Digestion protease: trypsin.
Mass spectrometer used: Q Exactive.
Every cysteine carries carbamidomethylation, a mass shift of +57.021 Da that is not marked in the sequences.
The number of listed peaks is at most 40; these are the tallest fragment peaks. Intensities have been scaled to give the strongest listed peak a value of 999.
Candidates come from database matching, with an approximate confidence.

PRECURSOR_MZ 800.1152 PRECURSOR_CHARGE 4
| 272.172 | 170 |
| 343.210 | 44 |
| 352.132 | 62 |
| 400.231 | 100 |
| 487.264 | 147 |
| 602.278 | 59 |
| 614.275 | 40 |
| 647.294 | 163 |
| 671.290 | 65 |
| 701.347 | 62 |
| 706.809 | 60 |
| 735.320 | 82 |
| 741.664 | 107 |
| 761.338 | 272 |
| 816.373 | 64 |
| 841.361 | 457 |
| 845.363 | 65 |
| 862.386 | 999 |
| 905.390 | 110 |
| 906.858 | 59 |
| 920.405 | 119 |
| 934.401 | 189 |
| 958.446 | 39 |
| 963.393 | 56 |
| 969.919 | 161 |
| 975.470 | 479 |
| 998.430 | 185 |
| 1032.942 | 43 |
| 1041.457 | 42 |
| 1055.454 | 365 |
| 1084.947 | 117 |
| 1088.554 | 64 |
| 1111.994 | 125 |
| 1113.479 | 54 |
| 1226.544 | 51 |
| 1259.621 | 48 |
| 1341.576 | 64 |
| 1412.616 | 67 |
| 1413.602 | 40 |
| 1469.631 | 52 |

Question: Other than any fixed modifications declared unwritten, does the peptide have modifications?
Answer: No, none.

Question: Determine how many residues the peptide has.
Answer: 29 residues in total.

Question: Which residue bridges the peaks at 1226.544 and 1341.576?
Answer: The residue matching the gap of 115.032 is aspartate (D), residue mass 115.027.

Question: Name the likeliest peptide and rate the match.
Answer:
1. MGYLHVDCHLDAGPDWAGNLITNCSGAPR (confidence 99%)

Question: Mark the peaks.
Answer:
272.172 → y2
343.210 → y3
352.132 → b3
400.231 → y4
487.264 → y5
602.278 → b5
647.294 → y6
671.290 → b11^2+
701.347 → b6
706.809 → b12^2+
735.320 → b13^2+
741.664 → b20^3+
761.338 → y7
816.373 → b7
841.361 → b15^2+
845.363 → y8-NH3
862.386 → y8
934.401 → b16^2+
958.446 → y9-NH3
969.919 → b17^2+
975.470 → y9
998.430 → b18^2+
1055.454 → b19^2+
1088.554 → y10
1111.994 → b20^2+
1226.544 → b10
1259.621 → y12
1341.576 → b11
1412.616 → b12
1469.631 → b13